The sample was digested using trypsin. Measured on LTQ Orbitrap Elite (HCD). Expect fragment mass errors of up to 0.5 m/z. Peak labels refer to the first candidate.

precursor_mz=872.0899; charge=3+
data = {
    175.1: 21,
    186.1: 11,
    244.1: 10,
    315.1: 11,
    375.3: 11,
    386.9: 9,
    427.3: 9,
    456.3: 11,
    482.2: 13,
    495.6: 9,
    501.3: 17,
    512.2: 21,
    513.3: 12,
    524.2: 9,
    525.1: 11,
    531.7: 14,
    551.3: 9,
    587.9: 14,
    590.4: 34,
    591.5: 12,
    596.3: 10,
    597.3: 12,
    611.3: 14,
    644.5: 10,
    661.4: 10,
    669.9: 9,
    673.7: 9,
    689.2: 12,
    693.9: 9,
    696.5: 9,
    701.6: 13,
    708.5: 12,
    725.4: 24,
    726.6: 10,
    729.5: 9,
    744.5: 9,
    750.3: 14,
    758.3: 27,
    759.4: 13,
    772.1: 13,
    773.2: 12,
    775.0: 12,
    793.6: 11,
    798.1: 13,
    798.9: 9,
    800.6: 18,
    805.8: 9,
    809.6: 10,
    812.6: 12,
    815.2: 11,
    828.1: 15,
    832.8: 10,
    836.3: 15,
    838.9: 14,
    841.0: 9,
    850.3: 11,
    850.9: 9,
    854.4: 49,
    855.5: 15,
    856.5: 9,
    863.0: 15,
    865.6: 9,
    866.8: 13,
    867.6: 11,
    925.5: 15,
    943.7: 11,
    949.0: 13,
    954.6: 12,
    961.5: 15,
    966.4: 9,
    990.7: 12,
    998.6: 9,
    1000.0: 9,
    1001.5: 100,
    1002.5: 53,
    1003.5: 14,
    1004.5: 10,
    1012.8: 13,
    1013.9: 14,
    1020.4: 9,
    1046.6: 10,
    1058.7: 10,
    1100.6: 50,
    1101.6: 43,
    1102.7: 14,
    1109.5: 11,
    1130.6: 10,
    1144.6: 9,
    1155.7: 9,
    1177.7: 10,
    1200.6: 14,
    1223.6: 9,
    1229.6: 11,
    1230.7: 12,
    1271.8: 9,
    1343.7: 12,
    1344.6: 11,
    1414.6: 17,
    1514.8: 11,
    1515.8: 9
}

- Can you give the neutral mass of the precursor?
  (m/z − 1.00728) × 3 = 2613.248 Da.

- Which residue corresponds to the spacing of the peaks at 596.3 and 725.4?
  The residue matching the gap of 129.1 is glutamate (E), residue mass 129.0.

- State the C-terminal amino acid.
  It is arginine (R).

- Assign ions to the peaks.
  175.1 y1+ +R, 482.2 y4+ +GSY, 596.3 y5+ +N, 725.4 y6+ +E, 854.4 y7+ +E, 1001.5 y8+ +F, 1100.6 y9+ +V, 1229.6 y10+ +E, 1343.7 y11+ +N, 1414.6 y12+ +A, 815.2 y14++ +DV, 590.4 b5+, 800.6 b7+ +PI, 1271.8 b11+, 1514.8 b13+ +NE, 591.5 b5+ isotope, 855.5 y7+ isotope, 1002.5 y8+ isotope, 1344.6 y11+ isotope, 1515.8 b13+ isotope

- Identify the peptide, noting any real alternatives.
  YKGQIPIWDVANEVFEENGSYR
Estimated probability: 99%